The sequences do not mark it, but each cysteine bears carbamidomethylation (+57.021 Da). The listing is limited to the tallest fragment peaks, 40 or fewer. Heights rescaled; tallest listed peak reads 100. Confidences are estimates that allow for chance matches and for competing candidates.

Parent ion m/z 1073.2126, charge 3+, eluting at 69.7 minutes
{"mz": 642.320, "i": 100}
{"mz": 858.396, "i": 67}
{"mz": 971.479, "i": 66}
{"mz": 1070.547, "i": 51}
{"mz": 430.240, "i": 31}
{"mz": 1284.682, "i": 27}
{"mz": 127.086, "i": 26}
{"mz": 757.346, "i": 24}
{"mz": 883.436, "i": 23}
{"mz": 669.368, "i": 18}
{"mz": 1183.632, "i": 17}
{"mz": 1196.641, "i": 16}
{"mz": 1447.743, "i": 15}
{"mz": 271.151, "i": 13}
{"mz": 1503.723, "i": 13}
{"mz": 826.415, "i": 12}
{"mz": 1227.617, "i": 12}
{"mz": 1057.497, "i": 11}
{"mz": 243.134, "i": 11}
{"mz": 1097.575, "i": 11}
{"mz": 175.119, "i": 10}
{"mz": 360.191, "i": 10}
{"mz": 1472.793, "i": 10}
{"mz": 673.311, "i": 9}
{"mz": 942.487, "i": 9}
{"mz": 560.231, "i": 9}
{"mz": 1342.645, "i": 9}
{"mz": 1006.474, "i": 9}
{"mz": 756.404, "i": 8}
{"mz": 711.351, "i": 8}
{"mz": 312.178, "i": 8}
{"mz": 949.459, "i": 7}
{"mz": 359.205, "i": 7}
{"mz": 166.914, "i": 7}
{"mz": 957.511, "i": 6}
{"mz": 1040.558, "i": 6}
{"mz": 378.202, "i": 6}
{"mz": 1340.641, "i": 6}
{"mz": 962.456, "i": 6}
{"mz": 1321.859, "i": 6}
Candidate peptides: {"NRPTSISWDGLDSGK(+43.01)LYTLVLTDPDAPSR": "99%"}
Molecular formula: C140H221N39O48
Theoretical neutral mass: 3216.6051 Da
Matched intensity: 71%
Backbone bonds with an ion: 18 of 28
Source protein: Phosphatidylethanolamine-binding protein 1 (PEBP1, P30086)
Residues: 48-76
Species: Homo sapiens
Annotated peaks:
175.119,y1
271.151,b2
359.205,y3
360.191,internal-LYT-H2O
378.202,internal-LYT
430.240,y4
642.320,y6
669.368,b6
756.404,b7
757.346,y7
858.396,y8
942.487,b8
971.479,y9
1057.497,b9
1070.547,y10
1183.632,y11
1227.617,b11
1284.682,y12
1342.645,b12
1447.743,y13

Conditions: Species sampled: Homo sapiens. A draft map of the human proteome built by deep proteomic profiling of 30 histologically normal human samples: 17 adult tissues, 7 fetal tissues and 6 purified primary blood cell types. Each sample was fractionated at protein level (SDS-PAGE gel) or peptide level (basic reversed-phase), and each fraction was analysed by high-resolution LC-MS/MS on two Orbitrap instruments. Conditions of this sample: clinical group: histologically normal; time: adult; material: CD4+ T cells; extract: SDS-PAGE gel protein fractionation; method: gel fractionation, LTQ Orbitrap Velos; fraction: 12. The peptides result from digestion with trypsin. Fragmentation method: HCD.